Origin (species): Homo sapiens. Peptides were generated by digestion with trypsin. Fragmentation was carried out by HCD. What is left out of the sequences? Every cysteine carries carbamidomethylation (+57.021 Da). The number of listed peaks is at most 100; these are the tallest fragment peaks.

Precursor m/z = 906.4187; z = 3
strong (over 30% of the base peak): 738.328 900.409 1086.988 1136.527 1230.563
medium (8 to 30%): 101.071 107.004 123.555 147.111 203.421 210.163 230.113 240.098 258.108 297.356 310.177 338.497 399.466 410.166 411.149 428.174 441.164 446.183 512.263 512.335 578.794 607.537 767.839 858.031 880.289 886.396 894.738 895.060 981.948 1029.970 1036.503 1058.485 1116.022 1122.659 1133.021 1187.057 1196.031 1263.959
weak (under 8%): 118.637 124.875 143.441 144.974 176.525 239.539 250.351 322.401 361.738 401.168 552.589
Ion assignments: y1 +K = 147.111, y2 +Y = 310.177, y6 = 738.328, y9 +GLQ = 1036.503, y14²⁺ = 900.409, y17²⁺ +GTT = 1029.970, y18²⁺ +G = 1058.485, y19²⁺ +G = 1086.988, y20²⁺ +V = 1136.527, y21²⁺ +T = 1187.057, y22²⁺ +S = 1230.563, b2 +QE = 258.108, b4 +ST = 446.183, b2-H2O = 240.098, b4-H2O = 428.174, b18-NH3²⁺ = 981.948, b22-NH3²⁺ = 1196.031, a1 = 101.071, a2 = 230.113
ID: QESTVGGGTTRHCFYGLQPDSEYK, probable, 90%
Modified residues: only the fixed ones
Chemical formula: C116H173N33O41S
Backbone bonds with an ion: 11 of 23
Protein match: Collagen alpha-1(XIV) chain (COL14A1, Q05707)
Taxon: Homo sapiens
Measured neutral mass: 2716.234 Da
Residues the ladder does not order: Q1-E2, G8-T10, R11-Y15, G16-Q18, P19-E22